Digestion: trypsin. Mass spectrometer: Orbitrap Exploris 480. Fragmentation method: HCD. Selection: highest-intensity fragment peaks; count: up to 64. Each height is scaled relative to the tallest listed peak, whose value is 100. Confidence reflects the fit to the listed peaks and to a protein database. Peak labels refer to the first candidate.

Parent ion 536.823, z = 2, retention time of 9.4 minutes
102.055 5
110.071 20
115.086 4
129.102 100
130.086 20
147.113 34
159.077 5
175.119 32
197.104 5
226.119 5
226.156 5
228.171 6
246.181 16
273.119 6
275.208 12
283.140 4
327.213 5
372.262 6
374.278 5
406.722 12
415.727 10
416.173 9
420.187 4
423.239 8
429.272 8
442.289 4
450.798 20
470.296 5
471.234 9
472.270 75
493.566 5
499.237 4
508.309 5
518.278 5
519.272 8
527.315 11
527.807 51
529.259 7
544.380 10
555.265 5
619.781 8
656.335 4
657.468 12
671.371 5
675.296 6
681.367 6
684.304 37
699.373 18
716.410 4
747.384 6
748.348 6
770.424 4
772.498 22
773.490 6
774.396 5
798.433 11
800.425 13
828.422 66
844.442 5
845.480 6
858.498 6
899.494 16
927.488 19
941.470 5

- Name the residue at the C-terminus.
  Lysine, written K.

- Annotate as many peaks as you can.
  129.102: y1-H2O; 527.807: parent-H2O++; 147.113: y1; 772.498: y7; 130.086: y1-NH3; 450.798: y8++; 699.373: b7; 657.468: y6; 275.208: y2; 798.433: b8; 544.380: y5; 416.173: b4; 529.259: b5; 681.367: b7-H2O; 374.278: y3; 508.309: y9++; 671.371: a7; 442.289: y8-NH3++; 283.140: b3-H2O

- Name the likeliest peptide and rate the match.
  GDKDLGIVKK (0.99)